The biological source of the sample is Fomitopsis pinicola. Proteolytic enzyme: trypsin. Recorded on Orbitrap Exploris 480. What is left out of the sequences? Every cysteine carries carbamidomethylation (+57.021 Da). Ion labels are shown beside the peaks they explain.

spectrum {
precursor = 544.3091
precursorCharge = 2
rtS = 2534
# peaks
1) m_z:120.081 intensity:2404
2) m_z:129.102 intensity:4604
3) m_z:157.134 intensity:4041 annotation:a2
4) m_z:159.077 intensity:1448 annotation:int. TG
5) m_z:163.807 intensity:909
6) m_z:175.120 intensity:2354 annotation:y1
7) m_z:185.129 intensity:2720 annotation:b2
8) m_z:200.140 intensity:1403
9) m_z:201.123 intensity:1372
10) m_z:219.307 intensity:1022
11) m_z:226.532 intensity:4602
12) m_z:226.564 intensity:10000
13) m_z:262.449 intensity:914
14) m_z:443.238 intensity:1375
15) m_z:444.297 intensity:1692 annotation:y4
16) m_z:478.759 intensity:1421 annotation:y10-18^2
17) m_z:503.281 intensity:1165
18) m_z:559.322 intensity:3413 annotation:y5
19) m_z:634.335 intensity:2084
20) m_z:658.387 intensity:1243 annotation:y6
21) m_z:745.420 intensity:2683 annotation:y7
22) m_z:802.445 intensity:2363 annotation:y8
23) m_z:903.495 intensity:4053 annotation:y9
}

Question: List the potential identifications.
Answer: LATGSVDGLVR
Conf.: confident, 99%